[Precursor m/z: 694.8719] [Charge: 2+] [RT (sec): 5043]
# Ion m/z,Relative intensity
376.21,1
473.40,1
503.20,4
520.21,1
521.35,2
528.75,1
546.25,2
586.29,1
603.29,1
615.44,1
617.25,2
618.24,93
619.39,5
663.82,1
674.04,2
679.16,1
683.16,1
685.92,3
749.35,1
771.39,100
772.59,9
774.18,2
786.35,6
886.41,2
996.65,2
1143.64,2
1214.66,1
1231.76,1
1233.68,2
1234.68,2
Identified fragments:
- 771.39: y_7+
- 886.41: y_8+
- 503.20: b_3+
- 618.24: b_4+
- 786.35: b_6+
- 996.65: b_8+
- 685.92: precursor-H2O++
- 619.39: b_4+ 13C
- 772.59: y_7+ 13C
Peptide: (tmt)-GSEDPAPLFAR
Certainty: 0.99
Calculated monoisotopic mass: 1387.7299 Da
Error: -0.4 ppm
Bond coverage: 4 of 10
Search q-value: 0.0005
Protein: tRNA-splicing endonuclease positive effector (PAPYR_10549, A0ABQ8U5S2)
Position in protein: 1707-1717
Species: Paratrimastix pyriformis

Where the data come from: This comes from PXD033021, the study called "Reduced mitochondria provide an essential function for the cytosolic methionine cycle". This sample is of Paratrimastix pyriformis origin. The sample: material: cells; tmt channels: differential centrifugation subcellular fractions (LOPIT). The protease here was trypsin. The measurements used Orbitrap Fusion as the mass spectrometer and CID for fragmentation. Fragments were measured at unit resolution, so match them within 0.5 m/z.